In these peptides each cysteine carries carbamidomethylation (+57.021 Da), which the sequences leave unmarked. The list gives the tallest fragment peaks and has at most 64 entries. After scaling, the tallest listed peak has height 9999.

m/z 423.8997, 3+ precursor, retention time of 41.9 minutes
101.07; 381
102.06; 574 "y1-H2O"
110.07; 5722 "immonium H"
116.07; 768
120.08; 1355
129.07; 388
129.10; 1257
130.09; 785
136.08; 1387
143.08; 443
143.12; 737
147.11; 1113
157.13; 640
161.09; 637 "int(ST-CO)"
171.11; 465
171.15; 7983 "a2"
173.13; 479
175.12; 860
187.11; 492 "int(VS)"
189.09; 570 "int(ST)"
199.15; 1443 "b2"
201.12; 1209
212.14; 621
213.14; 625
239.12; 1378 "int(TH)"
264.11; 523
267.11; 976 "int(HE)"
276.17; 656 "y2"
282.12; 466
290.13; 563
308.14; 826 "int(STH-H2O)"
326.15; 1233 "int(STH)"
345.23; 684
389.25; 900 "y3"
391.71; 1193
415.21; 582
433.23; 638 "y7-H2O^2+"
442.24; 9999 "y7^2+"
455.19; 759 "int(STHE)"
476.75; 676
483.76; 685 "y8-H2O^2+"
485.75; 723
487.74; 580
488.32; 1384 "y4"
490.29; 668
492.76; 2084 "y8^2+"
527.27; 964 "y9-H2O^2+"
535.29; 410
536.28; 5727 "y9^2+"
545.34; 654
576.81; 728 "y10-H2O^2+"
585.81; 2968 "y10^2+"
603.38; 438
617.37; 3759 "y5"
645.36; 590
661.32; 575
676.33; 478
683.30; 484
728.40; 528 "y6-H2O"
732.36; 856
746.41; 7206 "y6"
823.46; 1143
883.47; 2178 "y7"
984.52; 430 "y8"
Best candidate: VVSTHEQ(deam)VLRT
P(correct): 99%
PTMs: deamidation on Q7
Chemical formula: C54H92N16O19
Theoretical neutral mass: 1268.6725 Da
Backbone bonds with an ion: 9 of 10
Source protein: Keratin, type I cytoskeletal 14 (KRT14, P02533)
Measured neutral mass: 1268.677 Da

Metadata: Material from Homo sapiens was analysed. Sample conditions: material: saliva; clinical group: healthy; fraction: 8. Dissociation method: HCD.